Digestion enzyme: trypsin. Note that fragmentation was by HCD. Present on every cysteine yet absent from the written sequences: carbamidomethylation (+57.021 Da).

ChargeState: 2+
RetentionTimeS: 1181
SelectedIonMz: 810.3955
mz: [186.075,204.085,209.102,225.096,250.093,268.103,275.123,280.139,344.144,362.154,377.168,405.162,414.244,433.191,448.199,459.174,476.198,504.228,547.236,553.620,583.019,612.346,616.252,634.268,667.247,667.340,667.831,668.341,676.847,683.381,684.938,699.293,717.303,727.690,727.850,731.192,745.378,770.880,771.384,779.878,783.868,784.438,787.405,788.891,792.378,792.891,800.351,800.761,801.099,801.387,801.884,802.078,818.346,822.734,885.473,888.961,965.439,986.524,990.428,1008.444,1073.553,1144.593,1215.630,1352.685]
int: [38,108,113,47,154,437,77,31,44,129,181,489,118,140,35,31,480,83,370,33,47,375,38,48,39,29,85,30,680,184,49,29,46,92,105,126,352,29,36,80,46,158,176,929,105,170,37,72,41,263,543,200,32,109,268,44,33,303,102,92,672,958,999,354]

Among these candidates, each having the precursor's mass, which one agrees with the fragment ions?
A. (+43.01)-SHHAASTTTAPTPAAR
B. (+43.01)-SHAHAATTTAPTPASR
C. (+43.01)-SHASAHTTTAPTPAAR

The peptide is (+43.01)-SHHAASTTTAPTPAAR (A). Count of matched b and y ions: 17 for A, 8 for B and 12 for C.

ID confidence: 0.99
Ion assignments:
* 414.244 = y4
* 612.346 = y6
* 683.381 = y7
* 885.473 = y9
* 986.524 = y10
* 1073.553 = y11
* 1144.593 = y12
* 1215.630 = y13
* 1352.685 = y14
* 676.847 = y14++
* 745.378 = y15++
* 268.103 = b2
* 405.162 = b3
* 476.198 = b4
* 547.236 = b5
* 634.268 = b6
* 1008.444 = b10
* 668.341 = y14-NH3++
* 250.093 = b2-H2O
* 616.252 = b6-H2O
* 717.303 = b7-H2O
* 818.346 = b8-H2O
* 990.428 = b10-H2O
* 377.168 = a3
* 801.387 = precursor-H2O++
* 801.884 = precursor-NH3++
* 209.102 = internal HA
* 275.123 = internal HH
* 280.139 = internal HAA